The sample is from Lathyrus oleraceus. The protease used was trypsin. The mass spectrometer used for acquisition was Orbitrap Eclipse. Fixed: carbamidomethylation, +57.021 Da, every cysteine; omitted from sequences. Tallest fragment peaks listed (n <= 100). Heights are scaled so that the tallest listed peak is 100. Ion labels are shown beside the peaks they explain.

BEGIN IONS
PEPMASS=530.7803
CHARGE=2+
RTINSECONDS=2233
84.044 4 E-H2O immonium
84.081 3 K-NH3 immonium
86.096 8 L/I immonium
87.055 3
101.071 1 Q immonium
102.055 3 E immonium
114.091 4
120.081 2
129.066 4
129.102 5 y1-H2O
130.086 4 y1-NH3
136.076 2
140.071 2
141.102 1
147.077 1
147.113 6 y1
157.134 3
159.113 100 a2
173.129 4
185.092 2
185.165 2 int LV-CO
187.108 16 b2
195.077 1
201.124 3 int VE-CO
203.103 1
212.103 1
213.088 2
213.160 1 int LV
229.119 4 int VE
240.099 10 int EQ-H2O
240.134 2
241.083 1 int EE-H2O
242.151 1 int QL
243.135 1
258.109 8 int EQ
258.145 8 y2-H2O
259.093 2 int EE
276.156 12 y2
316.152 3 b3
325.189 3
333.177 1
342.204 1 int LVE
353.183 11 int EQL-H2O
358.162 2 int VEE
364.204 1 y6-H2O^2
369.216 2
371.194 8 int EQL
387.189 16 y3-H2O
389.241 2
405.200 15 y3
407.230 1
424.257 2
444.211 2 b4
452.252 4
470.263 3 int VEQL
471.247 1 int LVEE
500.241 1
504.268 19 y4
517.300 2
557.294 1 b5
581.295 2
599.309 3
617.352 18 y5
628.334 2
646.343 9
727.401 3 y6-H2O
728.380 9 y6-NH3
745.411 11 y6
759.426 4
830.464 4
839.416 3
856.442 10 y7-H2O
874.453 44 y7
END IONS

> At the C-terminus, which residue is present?
Lysine, K.

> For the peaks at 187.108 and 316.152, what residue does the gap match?
The distance between the peaks is 129.044, which fits the residue mass of glutamate (E), 129.043.

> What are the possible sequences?
SVEQLVEEK
ID confidence: 0.99
Lower-ranked matches: n/a
Likely co-fragmented peptide: ETAIEQLEK [z=2] - 389.241 = y3; 517.300 = y4; 646.343 = y5; 759.426 = y6; 830.464 = y7